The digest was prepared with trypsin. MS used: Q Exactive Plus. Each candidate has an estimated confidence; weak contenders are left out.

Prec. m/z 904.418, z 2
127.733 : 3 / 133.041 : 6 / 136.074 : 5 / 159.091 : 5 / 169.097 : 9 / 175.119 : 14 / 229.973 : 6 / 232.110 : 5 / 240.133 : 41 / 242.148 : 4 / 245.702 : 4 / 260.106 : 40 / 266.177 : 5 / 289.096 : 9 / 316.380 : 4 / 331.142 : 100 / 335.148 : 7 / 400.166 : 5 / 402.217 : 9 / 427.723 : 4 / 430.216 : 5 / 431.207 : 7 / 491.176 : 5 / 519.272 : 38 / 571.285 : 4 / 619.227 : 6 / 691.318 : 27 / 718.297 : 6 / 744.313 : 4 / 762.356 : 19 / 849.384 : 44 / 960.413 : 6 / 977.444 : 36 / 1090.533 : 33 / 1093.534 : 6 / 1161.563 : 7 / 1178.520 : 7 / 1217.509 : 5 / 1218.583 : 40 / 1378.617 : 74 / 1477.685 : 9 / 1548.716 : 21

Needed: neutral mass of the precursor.
1806.821 Da, where the mass equals 2 times (m/z − 1.00728).

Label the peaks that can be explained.
imm C(cam) at 133.041; y1 at 175.119; a2 at 232.110; internal-LQ at 242.148; b2 at 260.106; internal-C[Carbamidomethyl]GA at 289.096; b3 at 331.142; y2 at 335.148; a4 at 402.217; b4 at 430.216; y3-NH3 at 431.207; internal-C[Carbamidomethyl]AVC[Carbamidomethyl] at 491.176; y4 at 519.272; y6 at 691.318; b7 at 718.297; y7 at 762.356; y8 at 849.384; y9-NH3 at 960.413; y9 at 977.444; y10 at 1090.533; y11 at 1161.563; y12 at 1218.583; y13 at 1378.617; y14 at 1477.685; y15 at 1548.716

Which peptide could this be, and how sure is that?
{"VC[Carbamidomethyl]AVC[Carbamidomethyl]GALQSAGDALC[Carbamidomethyl]R": "99%"}

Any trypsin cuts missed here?
No, none.

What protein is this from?
Putative alternative splicing type 3 and (TGGT1_210980, S7UKQ1), residues 186 to 202.

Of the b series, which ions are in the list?
b2, b3, b4 and b7.

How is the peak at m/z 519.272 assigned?
At m/z 519.272 the ion is y4, which denotes the last 4 residues (ALCR), charge 1+.